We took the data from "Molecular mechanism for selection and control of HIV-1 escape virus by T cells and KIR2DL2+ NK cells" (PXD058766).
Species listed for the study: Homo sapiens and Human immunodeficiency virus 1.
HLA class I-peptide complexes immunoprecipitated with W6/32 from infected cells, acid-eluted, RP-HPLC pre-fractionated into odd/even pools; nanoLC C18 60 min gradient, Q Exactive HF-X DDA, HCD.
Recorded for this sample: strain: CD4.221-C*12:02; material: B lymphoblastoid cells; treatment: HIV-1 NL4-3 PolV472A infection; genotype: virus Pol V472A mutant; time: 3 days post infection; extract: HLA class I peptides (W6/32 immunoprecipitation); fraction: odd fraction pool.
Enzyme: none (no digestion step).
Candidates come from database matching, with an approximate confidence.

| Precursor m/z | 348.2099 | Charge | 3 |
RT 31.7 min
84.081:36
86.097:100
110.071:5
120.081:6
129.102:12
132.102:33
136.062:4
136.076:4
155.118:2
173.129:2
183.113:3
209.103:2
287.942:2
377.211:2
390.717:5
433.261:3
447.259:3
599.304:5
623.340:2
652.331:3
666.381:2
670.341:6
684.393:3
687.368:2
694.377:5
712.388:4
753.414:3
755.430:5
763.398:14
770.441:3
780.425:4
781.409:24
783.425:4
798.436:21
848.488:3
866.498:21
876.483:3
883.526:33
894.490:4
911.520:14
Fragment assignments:
m/z 132.102: y1
m/z 798.436: b7
m/z 911.520: b8
m/z 183.113: b2-NH3
m/z 623.340: b5-NH3
m/z 694.377: b6-NH3
m/z 780.425: b7-H2O
m/z 781.409: b7-NH3
m/z 390.717: b7-H2O²⁺
m/z 894.490: b8-NH3
m/z 447.259: b8-H2O²⁺
m/z 770.441: a7
m/z 883.526: a8
m/z 84.081: Imm-K-NH3
m/z 86.097: Imm-L/I
m/z 110.071: Imm-H
m/z 120.081: Imm-F
ID: KAFHRASLL (fairly high)
Formula: C48H79N15O11
Theoretical neutral mass: 1041.6083 Da
Share of listed intensity explained: 74%
From protein: Zinc finger protein 616 (ZNF616, Q08AN1)
Protein positions: 220-228
Order not shown by the fragments: K1-S7